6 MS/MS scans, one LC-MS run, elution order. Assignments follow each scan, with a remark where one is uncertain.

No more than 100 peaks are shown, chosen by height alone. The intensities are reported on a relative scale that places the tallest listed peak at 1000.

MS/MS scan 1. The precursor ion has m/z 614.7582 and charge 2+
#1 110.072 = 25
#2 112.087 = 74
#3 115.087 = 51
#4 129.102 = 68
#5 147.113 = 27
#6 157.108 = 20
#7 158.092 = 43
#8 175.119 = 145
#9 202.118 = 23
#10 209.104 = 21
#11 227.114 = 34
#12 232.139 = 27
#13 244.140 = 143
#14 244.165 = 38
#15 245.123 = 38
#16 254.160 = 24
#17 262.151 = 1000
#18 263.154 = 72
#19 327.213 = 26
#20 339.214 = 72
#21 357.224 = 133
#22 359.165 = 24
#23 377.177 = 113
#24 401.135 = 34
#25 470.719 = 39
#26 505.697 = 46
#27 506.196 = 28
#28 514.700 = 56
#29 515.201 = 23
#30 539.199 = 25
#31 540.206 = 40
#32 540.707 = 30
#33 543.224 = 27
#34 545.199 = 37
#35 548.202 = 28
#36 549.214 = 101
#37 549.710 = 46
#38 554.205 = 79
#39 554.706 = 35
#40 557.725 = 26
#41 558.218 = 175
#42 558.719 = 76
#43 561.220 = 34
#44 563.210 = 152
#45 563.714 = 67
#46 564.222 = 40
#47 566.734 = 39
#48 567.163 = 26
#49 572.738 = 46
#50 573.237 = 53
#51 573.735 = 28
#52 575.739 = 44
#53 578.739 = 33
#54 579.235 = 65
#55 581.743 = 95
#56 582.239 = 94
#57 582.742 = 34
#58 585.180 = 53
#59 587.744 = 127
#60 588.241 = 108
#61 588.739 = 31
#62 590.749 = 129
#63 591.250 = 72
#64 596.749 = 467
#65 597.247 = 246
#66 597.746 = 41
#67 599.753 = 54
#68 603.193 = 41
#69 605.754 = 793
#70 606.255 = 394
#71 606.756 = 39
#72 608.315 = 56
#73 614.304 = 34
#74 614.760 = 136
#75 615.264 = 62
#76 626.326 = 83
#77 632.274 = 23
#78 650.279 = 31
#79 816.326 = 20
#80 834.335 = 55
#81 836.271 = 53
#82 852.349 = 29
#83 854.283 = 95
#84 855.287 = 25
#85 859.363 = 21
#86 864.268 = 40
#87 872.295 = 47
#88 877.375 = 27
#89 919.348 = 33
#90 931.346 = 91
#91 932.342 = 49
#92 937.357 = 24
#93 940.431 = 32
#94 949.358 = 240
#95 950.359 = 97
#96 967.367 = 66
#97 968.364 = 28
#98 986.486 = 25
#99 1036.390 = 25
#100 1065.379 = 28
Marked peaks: 112.087 is imm. R-17; 157.108 is y1-18; 158.092 is y1-17; 175.119 is y1; 244.140 is y2-18; 245.123 is y2-17; 254.160 is internal-RP; 262.151 is y2; 263.154 is y2 isotope; 339.214 is b3-18; 357.224 is b3; 359.165 is y3-18; 377.177 is y3; 505.697 is y9-18^2+; 506.196 is y9-18^2+ isotope; 514.700 is y9^2+; 515.201 is y9^2+ isotope; 549.214 is y10-18^2+; 558.218 is y10^2+; 558.719 is y10^2+ isotope; 561.220 is y5-18; 579.235 is y5; 605.754 is prec-18^2+; 606.255 is prec-18^2+ isotope; 606.756 is prec-18^2+ 2nd isotope; 614.760 is prec^2+; 615.264 is prec^2+ isotope; 632.274 is b6-18; 650.279 is b6; 834.335 is b8-18; 852.349 is b8; 854.283 is y8-18; 855.287 is y8-18 isotope; 872.295 is y8; 949.358 is b9-18; 950.359 is b9-18 isotope; 967.367 is b9; 968.364 is b9 isotope; 1036.390 is b10-18
Possible peptides:
1. ISRPGDSDDSR and an aluminium ion in place of three protons (+23.958 Da), position not fixed by the fragments (0.90)

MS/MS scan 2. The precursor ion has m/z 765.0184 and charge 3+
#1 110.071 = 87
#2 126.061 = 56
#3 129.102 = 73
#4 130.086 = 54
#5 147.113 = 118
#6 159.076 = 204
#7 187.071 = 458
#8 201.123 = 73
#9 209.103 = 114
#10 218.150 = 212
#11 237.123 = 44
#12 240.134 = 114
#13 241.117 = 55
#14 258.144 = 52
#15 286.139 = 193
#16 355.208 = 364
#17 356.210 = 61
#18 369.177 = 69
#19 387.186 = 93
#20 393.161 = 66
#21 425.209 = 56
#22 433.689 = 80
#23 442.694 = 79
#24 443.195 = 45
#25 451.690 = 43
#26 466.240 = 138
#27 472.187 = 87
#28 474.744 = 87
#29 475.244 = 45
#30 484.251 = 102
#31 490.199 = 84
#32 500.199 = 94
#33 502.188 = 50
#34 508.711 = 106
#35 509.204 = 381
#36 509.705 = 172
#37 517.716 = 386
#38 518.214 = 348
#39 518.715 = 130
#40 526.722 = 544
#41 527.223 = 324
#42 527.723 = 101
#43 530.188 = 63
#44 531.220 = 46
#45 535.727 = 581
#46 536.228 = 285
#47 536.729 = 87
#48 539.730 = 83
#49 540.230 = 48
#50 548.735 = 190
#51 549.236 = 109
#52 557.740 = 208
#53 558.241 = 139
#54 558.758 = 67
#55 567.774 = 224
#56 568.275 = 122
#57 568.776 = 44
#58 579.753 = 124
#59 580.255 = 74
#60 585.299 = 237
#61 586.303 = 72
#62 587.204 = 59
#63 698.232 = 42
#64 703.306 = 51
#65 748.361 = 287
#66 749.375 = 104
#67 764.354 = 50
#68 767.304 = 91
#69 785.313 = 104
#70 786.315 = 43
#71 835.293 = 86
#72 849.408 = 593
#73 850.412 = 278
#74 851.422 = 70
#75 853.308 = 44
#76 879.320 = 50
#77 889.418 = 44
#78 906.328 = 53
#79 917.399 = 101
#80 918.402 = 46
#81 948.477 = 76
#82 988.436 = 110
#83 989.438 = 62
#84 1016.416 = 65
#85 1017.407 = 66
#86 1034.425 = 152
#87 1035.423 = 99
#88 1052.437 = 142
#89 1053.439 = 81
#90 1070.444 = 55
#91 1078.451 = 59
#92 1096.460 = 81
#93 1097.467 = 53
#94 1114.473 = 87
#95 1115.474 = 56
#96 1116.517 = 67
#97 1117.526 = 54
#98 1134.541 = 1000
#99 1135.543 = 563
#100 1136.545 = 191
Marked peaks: 129.102 is y1-18; 130.086 is y1-17; 147.113 is y1; 201.123 is y2-17; 218.150 is y2; 240.134 is b2-18; 241.117 is b2-17; 258.144 is b2; 433.689 is b7^2+
Possible peptides:
1. EKGEYMQWYNDELLQM(+15.99)AK with an M+1 precursor (0.30)

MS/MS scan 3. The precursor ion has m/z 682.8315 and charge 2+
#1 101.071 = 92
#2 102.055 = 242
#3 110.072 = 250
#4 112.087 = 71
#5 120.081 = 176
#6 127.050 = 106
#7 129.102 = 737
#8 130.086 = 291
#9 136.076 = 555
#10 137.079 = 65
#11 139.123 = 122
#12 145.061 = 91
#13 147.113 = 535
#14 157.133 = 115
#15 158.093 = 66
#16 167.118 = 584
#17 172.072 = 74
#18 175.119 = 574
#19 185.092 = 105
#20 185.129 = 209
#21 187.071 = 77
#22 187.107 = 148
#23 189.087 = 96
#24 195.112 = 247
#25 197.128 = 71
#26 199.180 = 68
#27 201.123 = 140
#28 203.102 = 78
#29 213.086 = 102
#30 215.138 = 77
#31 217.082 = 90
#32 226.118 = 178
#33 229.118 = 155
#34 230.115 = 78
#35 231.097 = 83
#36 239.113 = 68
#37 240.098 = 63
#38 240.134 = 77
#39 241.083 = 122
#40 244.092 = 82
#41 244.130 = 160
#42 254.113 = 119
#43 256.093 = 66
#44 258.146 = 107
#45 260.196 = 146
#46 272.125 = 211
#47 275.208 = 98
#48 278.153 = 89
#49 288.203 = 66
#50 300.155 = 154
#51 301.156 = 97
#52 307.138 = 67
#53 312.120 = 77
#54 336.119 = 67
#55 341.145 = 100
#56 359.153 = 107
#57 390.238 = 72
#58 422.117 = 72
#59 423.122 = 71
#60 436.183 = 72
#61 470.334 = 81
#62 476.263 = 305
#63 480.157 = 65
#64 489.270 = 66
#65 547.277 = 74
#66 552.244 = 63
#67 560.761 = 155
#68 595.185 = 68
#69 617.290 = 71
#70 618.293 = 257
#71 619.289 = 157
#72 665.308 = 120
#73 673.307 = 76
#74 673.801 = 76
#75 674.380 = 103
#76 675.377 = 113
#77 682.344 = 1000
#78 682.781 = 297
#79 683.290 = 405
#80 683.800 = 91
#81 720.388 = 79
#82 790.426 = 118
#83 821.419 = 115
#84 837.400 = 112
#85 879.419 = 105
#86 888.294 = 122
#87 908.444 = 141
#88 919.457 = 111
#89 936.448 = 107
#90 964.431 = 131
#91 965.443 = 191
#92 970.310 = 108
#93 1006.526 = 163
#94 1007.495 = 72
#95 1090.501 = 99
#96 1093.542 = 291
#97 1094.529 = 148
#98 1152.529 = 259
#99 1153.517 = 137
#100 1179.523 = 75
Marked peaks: 102.055 is imm. E; 129.102 is y1-18; 130.086 is y1-17; 145.061 is a2; 147.113 is y1; 244.130 is a3; 254.113 is b3-18; 272.125 is b3; 275.208 is y2; 341.145 is b4-18; 359.153 is b4; 390.238 is y3; 547.277 is y10^2+; 790.426 is y7; 919.457 is y8; 1093.542 is y10
Possible peptides:
1. (+27.99)-GSVSSEASELDKK (0.70)

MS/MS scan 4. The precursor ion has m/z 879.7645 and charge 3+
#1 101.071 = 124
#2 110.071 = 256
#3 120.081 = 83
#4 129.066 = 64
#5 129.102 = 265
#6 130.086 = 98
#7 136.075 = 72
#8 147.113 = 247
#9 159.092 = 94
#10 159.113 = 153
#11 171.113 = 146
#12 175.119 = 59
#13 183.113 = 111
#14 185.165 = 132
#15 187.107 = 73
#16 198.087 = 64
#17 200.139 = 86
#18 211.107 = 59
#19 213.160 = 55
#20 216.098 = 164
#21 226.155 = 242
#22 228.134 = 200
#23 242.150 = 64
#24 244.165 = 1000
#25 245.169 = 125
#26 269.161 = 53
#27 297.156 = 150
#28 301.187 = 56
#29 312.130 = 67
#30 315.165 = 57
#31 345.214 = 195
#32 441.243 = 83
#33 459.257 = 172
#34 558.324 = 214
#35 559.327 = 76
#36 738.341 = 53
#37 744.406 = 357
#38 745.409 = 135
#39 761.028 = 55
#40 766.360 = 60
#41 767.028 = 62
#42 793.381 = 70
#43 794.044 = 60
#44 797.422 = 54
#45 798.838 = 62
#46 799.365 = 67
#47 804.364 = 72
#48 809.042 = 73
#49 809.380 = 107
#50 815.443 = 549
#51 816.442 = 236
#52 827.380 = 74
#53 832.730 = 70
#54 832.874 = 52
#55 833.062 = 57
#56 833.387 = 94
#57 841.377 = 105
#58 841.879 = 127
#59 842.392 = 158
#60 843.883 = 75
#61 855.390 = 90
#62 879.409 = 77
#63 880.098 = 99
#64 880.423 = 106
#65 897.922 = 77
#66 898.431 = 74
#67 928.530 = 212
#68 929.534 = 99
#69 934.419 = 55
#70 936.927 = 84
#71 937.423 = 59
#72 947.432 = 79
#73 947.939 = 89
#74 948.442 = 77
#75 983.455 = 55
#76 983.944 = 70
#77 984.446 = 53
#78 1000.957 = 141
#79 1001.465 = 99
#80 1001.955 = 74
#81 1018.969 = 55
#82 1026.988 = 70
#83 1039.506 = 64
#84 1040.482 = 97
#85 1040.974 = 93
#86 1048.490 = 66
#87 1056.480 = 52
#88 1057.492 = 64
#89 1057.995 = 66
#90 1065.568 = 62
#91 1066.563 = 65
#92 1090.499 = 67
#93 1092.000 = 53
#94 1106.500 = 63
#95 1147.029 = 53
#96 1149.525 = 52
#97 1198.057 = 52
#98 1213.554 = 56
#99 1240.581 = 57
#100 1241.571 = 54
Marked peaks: 101.071 is imm. Q; 120.081 is imm. F; 129.102 is y1-18; 130.086 is y1-17; 136.075 is imm. Y; 147.113 is y1; 226.155 is b2; 242.150 is b5^2+; 983.455 is b19-17^2+
Possible peptides:
1. KPLSGNSNSSGSESFKFVEQQSYK with an M+2 precursor (0.70)
2. FNGGGHINHSIFWTNLSPNGGGEPK (0.15)
Different peptides fit this precursor.

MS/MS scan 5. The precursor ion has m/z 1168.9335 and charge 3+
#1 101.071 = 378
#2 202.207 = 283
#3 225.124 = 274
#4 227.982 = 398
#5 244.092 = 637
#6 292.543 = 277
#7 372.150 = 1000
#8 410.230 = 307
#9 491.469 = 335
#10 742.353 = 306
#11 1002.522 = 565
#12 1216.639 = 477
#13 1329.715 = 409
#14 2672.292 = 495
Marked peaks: 101.071 is imm. Q; 244.092 is b2; 372.150 is b3; 742.353 is b6-18; 1002.522 is y8; 1216.639 is y10; 1329.715 is y11
Possible peptides:
1. DQQLQFLQQTMQGMQQQLLTIQEELNNKK with an M+1 precursor (0.55)

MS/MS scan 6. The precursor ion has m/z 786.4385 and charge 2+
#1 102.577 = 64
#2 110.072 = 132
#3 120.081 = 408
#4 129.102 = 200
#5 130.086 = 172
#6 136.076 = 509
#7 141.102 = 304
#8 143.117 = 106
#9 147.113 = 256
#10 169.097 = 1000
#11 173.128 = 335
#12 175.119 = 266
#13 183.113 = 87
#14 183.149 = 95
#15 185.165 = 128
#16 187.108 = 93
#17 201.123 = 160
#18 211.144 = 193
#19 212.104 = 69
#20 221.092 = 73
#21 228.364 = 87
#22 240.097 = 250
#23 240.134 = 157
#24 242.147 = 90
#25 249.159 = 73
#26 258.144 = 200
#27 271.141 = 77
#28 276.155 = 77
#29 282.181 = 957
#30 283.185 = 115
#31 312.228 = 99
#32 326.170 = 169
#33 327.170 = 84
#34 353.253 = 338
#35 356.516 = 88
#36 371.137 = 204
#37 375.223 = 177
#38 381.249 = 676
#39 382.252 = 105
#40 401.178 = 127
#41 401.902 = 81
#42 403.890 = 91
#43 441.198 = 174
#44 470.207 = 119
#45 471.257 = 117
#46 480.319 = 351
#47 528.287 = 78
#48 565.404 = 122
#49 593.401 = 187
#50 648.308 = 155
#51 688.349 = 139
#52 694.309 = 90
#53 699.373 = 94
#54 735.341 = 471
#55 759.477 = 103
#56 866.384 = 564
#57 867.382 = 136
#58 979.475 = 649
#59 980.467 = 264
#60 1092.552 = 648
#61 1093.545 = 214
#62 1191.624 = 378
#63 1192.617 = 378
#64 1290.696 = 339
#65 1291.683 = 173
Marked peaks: 141.102 is a2; 169.097 is b2; 175.119 is y1; 282.181 is b3; 283.185 is b3 isotope; 312.228 is internal-IVV; 353.253 is a4; 381.249 is b4; 382.252 is b4 isotope; 401.178 is y3-17; 480.319 is b5; 565.404 is a6; 593.401 is b6; 648.308 is y5; 735.341 is y6; 866.384 is y7; 867.382 is y7 isotope; 979.475 is y8; 1092.552 is y9; 1191.624 is y10; 1192.617 is y10 isotope; 1290.696 is y11
Possible peptides:
1. PAIVVLLMSMVNER (0.99)
PTMs: none
Elemental formula: C69H122N18O19S2
Calculated monoisotopic mass: 1570.8575 Da

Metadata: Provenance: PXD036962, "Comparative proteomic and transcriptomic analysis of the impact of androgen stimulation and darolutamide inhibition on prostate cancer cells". The sample was obtained from Homo sapiens. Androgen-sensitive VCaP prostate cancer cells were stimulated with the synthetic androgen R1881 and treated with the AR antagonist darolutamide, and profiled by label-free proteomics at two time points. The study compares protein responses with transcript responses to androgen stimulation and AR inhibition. Sample details: strain: VCaP; material: prostate cancer cell line. Peptides were generated by digestion with trypsin. Acquisition details: instrument Q Exactive Plus, fragmentation HCD.